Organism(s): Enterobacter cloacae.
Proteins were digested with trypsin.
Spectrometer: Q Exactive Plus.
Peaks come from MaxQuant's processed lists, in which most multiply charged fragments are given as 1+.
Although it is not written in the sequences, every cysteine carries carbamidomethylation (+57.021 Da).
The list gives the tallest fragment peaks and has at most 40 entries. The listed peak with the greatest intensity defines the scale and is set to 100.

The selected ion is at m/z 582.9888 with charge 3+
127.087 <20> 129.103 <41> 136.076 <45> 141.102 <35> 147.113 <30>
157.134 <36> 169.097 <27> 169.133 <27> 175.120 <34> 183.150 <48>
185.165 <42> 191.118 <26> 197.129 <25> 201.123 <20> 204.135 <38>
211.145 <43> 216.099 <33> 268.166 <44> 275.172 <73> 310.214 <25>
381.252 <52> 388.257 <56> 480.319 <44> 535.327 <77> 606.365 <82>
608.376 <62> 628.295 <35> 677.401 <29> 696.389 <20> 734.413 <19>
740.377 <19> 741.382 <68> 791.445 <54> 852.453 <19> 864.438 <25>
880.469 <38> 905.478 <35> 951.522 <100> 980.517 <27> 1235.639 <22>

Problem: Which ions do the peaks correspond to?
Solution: 147.113 [y1] | 204.135 [y2] | 275.172 [y3] | 388.257 [y4] | 535.327 [y5] | 606.365 [y6] | 677.401 [y7] | 734.413 [y8] | 791.445 [y9] | 905.478 [y10] | 169.097 [b2] | 268.166 [b3] | 381.252 [b4] | 480.319 [b5] | 608.376 [b6] | 129.103 [y1-H2O] | 141.102 [a2] | 169.133 [int PV-CO] | 197.129 [int PV] | 310.214 [int PVI]

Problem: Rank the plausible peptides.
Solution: APVIVQFSNGGAAFIAGK (secure)

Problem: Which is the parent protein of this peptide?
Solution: Fructose-bisphosphate aldolase (fbaA_1, A0A144PWV0), residues 55 to 72 (shared; other genes: 6).